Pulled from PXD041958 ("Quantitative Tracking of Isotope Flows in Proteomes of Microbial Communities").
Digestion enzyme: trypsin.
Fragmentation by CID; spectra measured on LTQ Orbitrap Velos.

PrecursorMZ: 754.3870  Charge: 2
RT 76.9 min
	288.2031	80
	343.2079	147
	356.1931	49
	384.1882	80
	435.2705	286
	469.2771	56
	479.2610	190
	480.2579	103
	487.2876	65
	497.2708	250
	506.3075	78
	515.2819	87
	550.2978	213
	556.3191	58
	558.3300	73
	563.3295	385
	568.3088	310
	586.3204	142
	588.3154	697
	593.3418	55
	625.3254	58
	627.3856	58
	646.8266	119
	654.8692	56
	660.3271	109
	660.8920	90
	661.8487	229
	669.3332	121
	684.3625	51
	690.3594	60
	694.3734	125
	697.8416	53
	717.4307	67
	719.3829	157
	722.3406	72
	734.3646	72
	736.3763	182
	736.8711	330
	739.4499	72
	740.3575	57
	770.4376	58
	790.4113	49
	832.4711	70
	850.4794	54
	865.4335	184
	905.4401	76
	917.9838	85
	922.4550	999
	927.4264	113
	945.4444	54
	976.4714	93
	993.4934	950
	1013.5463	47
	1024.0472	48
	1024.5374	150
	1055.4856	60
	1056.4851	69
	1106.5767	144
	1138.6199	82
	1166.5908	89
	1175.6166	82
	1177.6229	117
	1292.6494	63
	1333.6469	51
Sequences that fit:
- LGSGSIAGNGMGAFLR - secure
PTMs: none
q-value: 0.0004
Observed mass: 1506.759 Da
Residues whose order the peaks leave open: S3-S5, N9-G10
Peak assignments: 288.2031: y2 | 435.2705: y3 | 506.3075: y4 | 563.3295: y5 | 694.3734: y6 | 865.4335: y8 | 922.4550: y9 | 993.4934: y10 | 1106.5767: y11 | 669.3332: y14(2+) | 697.8416: y15(2+) | 515.2819: b6 | 586.3204: b7 | 945.4444: b11 | 1333.6469: b15 | 734.3646: y7-NH3 | 976.4714: y10-NH3 | 660.3271: y14-H2O(2+) | 384.1882: b5-H2O | 497.2708: b6-H2O | 568.3088: b7-H2O | 625.3254: b8-H2O | 740.3575: b9-NH3 | 927.4264: b11-H2O | 1055.4856: b13-H2O | 1056.4851: b13-NH3 | 487.2876: a6 | 356.1931: internal IAGN